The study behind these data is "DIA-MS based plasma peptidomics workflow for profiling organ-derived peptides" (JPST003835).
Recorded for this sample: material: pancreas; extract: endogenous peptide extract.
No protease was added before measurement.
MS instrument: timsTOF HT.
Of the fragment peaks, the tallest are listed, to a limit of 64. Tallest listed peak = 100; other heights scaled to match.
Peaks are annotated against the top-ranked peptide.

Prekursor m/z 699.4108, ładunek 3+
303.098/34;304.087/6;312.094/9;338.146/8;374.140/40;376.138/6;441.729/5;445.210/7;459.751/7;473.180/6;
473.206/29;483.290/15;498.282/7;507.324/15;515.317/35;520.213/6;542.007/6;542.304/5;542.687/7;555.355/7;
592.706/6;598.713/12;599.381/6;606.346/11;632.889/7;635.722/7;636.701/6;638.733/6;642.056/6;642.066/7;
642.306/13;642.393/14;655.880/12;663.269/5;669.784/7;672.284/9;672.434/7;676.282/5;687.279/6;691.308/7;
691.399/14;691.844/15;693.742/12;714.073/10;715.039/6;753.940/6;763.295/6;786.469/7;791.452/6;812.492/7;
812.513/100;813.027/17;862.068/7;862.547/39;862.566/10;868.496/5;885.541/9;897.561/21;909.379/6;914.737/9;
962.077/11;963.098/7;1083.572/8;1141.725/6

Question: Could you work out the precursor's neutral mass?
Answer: Result 2095.211 Da; calc: (m/z − 1.00728) × 3.

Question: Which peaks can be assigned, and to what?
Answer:
* 812.51 = y15²⁺
* 374.14 = b3
* 515.32 = y5
* 303.10 = b2
* 473.21 = b4
* 897.56 = y17²⁺
* 483.29 = internal PEKK
* 507.32 = y10²⁺
* 691.40 = b12²⁺
* 598.71 = y17³⁺
* 655.88 = b11²⁺
* 693.74 = parent-NH3³⁺
* 962.08 = y18²⁺
* 606.35 = b10²⁺
* 885.54 = y9
* 1083.57 = b9
* 445.21 = a4
* 786.47 = y8
* 791.45 = b14²⁺
* 1141.73 = y11
* 542.30 = b9²⁺
* 868.50 = b16²⁺

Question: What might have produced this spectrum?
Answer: (ac)-MEAVPEKKKKVATVPGTLK
Match confidence: near certain, 99%